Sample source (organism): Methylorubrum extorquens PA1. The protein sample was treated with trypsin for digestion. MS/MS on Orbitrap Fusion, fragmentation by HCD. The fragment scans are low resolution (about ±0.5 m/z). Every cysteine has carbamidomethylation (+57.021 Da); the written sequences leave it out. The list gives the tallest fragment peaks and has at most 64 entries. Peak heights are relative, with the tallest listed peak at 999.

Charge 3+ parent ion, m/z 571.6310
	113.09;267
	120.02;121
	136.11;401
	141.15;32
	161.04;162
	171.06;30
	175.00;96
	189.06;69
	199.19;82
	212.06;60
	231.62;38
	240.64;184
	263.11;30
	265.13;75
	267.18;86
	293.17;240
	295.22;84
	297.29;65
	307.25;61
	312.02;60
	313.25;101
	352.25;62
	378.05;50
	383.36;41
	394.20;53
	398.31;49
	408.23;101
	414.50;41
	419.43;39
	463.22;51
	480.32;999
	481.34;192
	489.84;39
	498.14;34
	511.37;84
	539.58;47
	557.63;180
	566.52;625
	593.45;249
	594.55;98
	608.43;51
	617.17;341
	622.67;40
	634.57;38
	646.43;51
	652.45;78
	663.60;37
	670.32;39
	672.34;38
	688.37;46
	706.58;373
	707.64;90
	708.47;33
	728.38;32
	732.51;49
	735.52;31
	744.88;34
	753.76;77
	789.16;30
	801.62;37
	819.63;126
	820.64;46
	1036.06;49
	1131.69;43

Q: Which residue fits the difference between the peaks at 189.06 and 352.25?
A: The residue mass of tyrosine (Y) is 163.06, which matches the gap of 163.19.

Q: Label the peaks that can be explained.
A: 383.36 y3 +AHR, 480.32 y4 +P, 240.64 y4^2, 593.45 y5 +L, 297.29 y5^2, 706.58 y6 +L, 819.63 y7 +I, 1131.69 y11, 566.52 y11^2, 617.17 y12^2 +T, 189.06 b2 +GM, 352.25 b3 +Y, 295.22 y2-NH3, 801.62 y7-H2O, 557.63 y11-H2O^2, 171.06 b2-H2O, 463.22 b4-H2O, 136.11 Y immonium, 594.55 y5 13C, 707.64 y6 13C, 820.64 y7 13C

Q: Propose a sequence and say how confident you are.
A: GMYETPGGTILLPAHR (confidence 99%)

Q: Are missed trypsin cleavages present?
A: No, none.